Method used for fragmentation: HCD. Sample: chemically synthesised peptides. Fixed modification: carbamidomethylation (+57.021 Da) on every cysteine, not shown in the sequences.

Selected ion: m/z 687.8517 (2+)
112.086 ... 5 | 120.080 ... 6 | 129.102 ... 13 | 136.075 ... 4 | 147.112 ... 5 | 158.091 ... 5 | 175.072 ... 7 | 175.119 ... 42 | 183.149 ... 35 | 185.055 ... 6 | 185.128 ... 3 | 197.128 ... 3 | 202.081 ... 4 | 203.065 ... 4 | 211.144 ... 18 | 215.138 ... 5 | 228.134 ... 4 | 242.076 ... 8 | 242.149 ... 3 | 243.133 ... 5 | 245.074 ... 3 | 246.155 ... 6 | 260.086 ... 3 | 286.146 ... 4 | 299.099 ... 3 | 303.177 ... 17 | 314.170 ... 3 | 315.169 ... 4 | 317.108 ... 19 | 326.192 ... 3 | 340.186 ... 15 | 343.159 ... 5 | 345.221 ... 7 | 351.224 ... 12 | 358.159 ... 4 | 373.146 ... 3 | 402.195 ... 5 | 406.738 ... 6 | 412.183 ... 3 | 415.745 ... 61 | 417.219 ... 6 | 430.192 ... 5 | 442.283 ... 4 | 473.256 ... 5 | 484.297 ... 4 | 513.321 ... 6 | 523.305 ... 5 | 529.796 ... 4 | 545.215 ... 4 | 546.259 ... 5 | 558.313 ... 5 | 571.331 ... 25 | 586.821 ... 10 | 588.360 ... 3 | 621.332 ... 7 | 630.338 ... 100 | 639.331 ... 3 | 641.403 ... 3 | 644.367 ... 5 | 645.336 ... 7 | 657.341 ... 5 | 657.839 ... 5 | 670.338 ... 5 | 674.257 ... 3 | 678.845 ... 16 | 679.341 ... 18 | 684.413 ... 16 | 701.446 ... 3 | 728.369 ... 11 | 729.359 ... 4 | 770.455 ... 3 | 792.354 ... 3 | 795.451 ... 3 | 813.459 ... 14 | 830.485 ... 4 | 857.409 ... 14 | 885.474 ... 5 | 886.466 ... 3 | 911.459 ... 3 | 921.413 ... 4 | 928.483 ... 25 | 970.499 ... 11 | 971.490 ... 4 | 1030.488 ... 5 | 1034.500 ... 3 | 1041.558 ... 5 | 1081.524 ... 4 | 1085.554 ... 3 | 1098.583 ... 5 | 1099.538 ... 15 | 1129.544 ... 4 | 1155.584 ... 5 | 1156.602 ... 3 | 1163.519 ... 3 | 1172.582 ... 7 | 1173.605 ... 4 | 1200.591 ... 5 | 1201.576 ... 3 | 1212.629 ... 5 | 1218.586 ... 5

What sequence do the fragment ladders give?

Precursor neutral mass is 1373.689 Da (m/z 687.8517, charge state 2+).

y-ion ladder, read starting at the C-terminus, from H2O plus a proton (19.018):
y1 175.119: +156.101 = R
y2 246.155: +71.036 = A
y3 345.221: +99.066 = V
y5 588.360: +243.139 = a gap that may be D + K, or R + S (this step gives no order)
y6 701.446: +113.086 = L/I
y7 830.485: +129.039 = E
From the final y ion to the whole peptide (MH+): 544.21 = an unread stretch

b series, reading in from the N-terminus, initial value a proton (1.007):
b2 203.065: +202.058 = a gap that may be A + M, or D + S (this step gives no order)
b3 260.086: +57.021 = G
b4 317.108: +57.022 = G
b5 430.192: +113.084 = L/I
b6 545.215: +115.023 = D
b7 674.257: +129.042 = E
b? 1030.488: +356.231 = an unread stretch
b? 1129.544: +99.056 = V
b? 1200.591: +71.047 = A
Difference between MH+ less water and the last b ion: 156.09 = R

The steps fix {202.058}GGLDEL{243.139}VAR, where a mass stands for residues that they leave open. L stands for leucine or isoleucine, which have the same mass.

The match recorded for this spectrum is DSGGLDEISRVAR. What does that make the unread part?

202.058 Da is DS, whose residues add up to 202.059.
243.139 Da is SR, whose residues add up to 243.133.
The peptide's calculated mass is 1373.690 Da.

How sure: 99%
Peaks accounted for: 175.12 y1, 246.16 y2, 345.22 y3, 588.36 y5, 701.45 y6, 351.22 y6^2, 830.49 y7, 415.75 y7^2, 473.26 y8^2, 529.80 y9^2, 558.31 y10^2, 586.82 y11^2, 630.34 y12^2, 203.07 b2, 260.09 b3, 317.11 b4, 430.19 b5, 545.22 b6, 674.26 b7, 1030.49 b10, 1129.54 b11, 1200.59 b12, 158.09 y1-17, 484.30 y4-17, 571.33 y5-17, 684.41 y6-17, 813.46 y7-17, 406.74 y7-18^2, 928.48 y8-17, 1041.56 y9-17, 1098.58 y10-17, 621.33 y12-18^2, 185.06 b2-18, 242.08 b3-18, 299.10 b4-18, 412.18 b5-18, 175.07 a2, 402.20 a5, 1172.58 a12, 678.85 p-18^2, 679.34 p-17^2, 202.08 int. SGG, 215.14 int. EI-28, 228.13 int. GGL, 243.13 int. EI, 343.16 int. GGLD, 358.16 int. LDE, 112.09 imm R-17